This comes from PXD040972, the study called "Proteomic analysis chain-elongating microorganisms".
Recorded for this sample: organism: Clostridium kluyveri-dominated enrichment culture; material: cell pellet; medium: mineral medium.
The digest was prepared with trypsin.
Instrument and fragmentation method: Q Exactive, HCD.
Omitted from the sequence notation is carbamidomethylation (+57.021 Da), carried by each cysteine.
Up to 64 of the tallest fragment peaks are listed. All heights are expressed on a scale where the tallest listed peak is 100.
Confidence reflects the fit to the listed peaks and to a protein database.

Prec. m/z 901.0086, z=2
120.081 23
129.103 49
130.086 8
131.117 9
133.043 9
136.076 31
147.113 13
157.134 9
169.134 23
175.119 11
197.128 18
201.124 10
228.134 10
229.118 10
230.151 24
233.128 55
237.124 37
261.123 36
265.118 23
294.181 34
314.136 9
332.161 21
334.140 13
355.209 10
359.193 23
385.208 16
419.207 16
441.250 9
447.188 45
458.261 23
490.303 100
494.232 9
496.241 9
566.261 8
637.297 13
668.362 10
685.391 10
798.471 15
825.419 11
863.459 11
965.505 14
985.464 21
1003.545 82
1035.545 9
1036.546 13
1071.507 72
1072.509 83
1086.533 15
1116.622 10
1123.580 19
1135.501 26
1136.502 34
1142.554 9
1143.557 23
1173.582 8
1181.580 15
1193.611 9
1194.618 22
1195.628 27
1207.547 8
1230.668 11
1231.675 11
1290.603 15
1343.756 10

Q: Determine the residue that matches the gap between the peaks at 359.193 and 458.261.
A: They sit 99.068 apart, and that matches valine (V) (residue mass 99.068).

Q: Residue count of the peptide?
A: A total of 16 residues.

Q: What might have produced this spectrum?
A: TKEVINIPESTVPVFK (prob. 99%)

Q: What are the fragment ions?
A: 120.081 Imm-F, 129.103 y1-18, 130.086 y1-17, 147.113 y1, 230.151 b2, 294.181 y2, 314.136 PES internal, 359.193 b3, 385.208 STVP internal, 458.261 b4, 490.303 y4, 668.362 b6-17, 685.391 b6, 798.471 b7, 1003.545 y9, 1116.622 y10, 1195.628 b11-17, 1230.668 y11, 1231.675 y11 M+1, 1343.756 y12

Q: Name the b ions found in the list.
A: b2, b3, b4, b6 and b7.

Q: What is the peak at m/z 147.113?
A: The peak at m/z 147.113 comes from y1, that is, the last residue (K), charge 1+.